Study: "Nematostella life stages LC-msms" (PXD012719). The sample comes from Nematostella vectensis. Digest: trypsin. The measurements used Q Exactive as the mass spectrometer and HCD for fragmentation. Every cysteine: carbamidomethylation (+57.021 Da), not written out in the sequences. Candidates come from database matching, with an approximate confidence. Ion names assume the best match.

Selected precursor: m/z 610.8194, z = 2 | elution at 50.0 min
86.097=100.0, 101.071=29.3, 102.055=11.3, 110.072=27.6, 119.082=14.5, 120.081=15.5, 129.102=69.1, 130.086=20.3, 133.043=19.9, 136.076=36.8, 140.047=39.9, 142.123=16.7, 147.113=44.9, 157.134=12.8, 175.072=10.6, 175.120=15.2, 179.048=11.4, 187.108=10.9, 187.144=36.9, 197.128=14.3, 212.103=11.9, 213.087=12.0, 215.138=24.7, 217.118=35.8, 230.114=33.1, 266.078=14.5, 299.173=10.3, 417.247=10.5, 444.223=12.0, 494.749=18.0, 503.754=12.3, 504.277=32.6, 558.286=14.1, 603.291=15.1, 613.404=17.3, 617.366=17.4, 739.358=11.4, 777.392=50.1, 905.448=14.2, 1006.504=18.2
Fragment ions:
* 147.113 = y1 +K
* 417.247 = y4 +AAQ
* 504.277 = y5 +S
* 617.366 = y6 +I
* 777.392 = y7 +C
* 905.448 = y8 +Q
* 1006.504 = y9 +T
* 503.754 = y9(2+)
* 215.138 = b2 +LT
* 129.102 = y1-H2O
* 130.086 = y1-NH3
* 444.223 = y8-H2O(2+)
* 494.749 = y9-H2O(2+)
* 197.128 = b2-H2O
* 187.144 = a2
* 212.103 = internal-TQ-H2O
* 230.114 = internal-TQ
* 86.097 = immonium L/I
* 101.071 = immonium Q
* 133.043 = immonium C(cam)
Peptide candidates:
#1 LTTQCISAAQK 99%
Modifications: only the fixed ones
Elemental formula: C50H89N15O18S
Calculated monoisotopic mass: 1219.6231 Da
Error: +1.0 ppm
Measured neutral mass: 1219.624 Da
Stretches of unproven order: L1-T2, A8-Q10